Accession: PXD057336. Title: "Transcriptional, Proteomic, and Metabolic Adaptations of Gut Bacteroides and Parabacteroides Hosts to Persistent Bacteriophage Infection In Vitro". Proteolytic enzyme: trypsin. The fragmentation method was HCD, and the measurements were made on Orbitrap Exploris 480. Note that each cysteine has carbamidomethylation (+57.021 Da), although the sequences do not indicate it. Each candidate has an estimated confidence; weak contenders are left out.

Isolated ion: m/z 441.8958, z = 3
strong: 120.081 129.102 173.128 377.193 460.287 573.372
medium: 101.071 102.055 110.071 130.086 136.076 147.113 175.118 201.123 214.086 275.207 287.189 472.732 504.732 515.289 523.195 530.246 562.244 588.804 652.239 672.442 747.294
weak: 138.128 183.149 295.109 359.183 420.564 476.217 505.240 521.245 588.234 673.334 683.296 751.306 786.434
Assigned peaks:
147.113 → y(1)
275.207 → y(2)
460.287 → y(4)
573.372 → y(5)
287.189 → y(5)++
672.442 → y(6)
515.289 → y(9)++
588.804 → y(10)++
295.109 → b(2)
523.195 → b(4)
652.239 → b(5)
751.306 → b(6)
129.102 → y(1)-H2O
130.086 → y(1)-NH3
420.564 → prec-CH4SO+++
101.071 → immonium Q
102.055 → immonium E
120.081 → immonium F
First choice: FM(ox)NNEVIGQKK - 0.99
Molecular formula: C57H94N16O18S
Calculated monoisotopic mass: 1322.6653 Da
Matched intensity: 55%
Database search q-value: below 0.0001
Stretches of unproven order: G8-Q9